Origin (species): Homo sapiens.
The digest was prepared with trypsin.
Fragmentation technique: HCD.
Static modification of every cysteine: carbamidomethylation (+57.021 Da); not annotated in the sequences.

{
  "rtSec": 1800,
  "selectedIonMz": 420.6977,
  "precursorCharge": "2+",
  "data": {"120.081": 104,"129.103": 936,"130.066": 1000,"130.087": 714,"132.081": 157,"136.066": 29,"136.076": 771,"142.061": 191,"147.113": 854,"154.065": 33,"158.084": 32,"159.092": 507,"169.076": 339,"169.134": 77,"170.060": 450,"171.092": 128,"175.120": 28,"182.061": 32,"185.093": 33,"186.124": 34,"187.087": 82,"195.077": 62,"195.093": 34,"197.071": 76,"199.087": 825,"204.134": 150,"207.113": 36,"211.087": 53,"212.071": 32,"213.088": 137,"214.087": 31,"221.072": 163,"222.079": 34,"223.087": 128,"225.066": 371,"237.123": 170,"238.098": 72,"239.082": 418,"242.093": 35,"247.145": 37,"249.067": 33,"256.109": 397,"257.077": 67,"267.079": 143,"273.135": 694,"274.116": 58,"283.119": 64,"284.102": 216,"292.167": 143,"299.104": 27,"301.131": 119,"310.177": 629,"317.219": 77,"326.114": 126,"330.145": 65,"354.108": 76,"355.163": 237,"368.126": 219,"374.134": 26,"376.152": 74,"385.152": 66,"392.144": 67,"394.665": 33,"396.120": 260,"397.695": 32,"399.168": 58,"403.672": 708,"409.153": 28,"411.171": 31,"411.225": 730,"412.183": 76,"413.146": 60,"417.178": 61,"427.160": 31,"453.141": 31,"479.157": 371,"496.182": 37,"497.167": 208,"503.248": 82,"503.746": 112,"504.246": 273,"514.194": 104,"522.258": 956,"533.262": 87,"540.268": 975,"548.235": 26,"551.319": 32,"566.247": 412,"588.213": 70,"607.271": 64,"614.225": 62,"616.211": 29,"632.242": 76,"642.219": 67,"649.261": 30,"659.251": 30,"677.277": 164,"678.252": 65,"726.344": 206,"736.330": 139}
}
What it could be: {"NWETYK": "very high"}
Mods: none
Chemical formula: C39H53N9O12
Monoisotopic mass: 839.3814 Da
Share of listed intensity explained: 46%
Bond coverage: 5 of 5
Source protein: Angiopoietin-related protein 2 (ANGPTL2, Q9UKU9)
Location: 332-337
Taxon: Homo sapiens
Labelled peaks:
129.103: y1-H2O
130.087: y1-NH3
136.076: immonium Y
147.113: y1
159.092: immonium W
273.135: a2
283.119: b2-H2O
284.102: b2-NH3
292.167: y2-H2O
301.131: b2
310.177: y2
355.163: y5-NH3++
399.168: int(WET-H2O)
411.225: y3
412.183: precursor-NH3++
413.146: b3-NH3
417.178: int(WET)
514.194: b4-NH3
522.258: y4-H2O
540.268: y4
726.344: y5